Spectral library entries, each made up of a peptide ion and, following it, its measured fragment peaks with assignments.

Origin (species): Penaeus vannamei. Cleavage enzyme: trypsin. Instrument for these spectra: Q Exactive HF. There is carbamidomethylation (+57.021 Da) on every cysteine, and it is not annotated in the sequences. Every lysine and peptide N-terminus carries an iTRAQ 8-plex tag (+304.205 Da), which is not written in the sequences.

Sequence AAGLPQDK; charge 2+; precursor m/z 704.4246
110.071 127
141.093 125
143.099 355
143.110 114
145.100 433
145.110 181
147.076 103
147.110 122
161.110 142
163.111 252
175.119 123
188.110 111
201.182 999
203.183 148
205.190 104
219.192 762
221.194 146
223.200 94
305.209 317 whole tag
341.145 99 int. PQD
376.247 676 b1
404.276 94
447.285 211 b2
451.315 487 y1
504.306 456 b3
589.396 248 a4
602.381 163
617.390 620 b4
696.869 107
791.453 486 y4
957.532 147 b7
961.562 99 y6
1032.601 131 y7
1103.636 332
1104.595 276
1105.537 144
1106.623 124
1189.657 101
1248.673 95
1265.726 104
Probability correct: 98%